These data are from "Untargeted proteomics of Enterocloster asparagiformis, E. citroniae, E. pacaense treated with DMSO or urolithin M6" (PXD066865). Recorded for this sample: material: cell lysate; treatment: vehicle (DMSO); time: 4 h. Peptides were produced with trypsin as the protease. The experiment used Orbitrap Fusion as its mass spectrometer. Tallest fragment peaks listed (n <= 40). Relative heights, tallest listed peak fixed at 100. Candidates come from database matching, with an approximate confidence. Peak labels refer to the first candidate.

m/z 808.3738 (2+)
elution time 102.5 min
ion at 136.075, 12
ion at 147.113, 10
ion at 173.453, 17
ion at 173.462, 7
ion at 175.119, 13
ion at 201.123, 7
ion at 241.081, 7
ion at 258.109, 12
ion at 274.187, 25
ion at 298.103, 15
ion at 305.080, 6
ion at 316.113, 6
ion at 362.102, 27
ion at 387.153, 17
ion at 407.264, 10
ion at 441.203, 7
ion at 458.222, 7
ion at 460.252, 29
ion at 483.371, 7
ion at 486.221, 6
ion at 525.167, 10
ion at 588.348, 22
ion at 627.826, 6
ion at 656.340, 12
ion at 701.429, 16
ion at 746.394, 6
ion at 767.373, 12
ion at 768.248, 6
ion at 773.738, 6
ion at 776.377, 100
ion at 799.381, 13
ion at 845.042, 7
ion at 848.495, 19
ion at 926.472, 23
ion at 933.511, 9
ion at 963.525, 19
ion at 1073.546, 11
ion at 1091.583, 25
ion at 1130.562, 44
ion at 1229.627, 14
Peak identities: 136.075 [immonium Y]; 175.119 [y1]; 241.081 [b2-CH4SO]; 274.187 [y2]; 298.103 [b3-CH4SO]; 305.080 [b2]; 362.102 [b3]; 460.252 [y4]; 525.167 [b4]; 588.348 [y5]; 627.826 [y10 2+]; 656.340 [y11 2+]; 701.429 [y6]; 768.248 [b6]; 776.377 [precursor-CH4SO 2+]; 848.495 [y7]; 963.525 [y8]; 1091.583 [y9]
Leading candidate: [+27.9949]-M[+15.9949]EGYQDFLKGEVR [90%]
PTMs: formylation on the N-terminus and oxidation on M1
Formula: C70H106N18O24S
Calculated monoisotopic mass: 1614.7348 Da
Intensity explained: 59%
Bond coverage: 10 of 12
From protein: Pyruvate synthase (nifJ, C0D1Y1)
Protein's organism: [Clostridium] asparagiforme
Neutral mass: 1614.733 Da